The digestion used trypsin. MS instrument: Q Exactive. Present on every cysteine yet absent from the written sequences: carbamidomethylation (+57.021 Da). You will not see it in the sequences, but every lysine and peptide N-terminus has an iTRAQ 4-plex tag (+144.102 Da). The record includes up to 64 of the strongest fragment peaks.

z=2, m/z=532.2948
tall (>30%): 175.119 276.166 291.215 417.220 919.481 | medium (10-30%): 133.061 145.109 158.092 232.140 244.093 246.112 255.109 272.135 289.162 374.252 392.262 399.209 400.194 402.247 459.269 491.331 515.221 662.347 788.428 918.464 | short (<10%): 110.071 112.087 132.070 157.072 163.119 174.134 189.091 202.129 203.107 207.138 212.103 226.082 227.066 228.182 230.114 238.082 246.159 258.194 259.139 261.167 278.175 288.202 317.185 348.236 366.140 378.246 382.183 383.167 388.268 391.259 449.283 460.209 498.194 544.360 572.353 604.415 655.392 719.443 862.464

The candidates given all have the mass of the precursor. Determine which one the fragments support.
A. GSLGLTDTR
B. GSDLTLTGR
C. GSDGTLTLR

Select A (GSLGLTDTR). The counts of b and y ions that match are 10 for A, 5 for B and 5 for C.

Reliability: very high, 99%
Interpreted peaks: Imm-R-NH3 at 112.087 | cleaved tag at 145.109 | y1-NH3 at 158.092 | a1 at 174.134 | y1 at 175.119 | b1 at 202.129 | y2-NH3 at 259.139 | a2 at 261.167 | y2 at 276.166 | b2 at 289.162 | a3 at 374.252 | b3 at 402.247 | b4 at 459.269 | a5 at 544.360 | b5 at 572.353 | b6-H2O at 655.392 | y6 at 662.347 | b7 at 788.428 | y8 at 862.464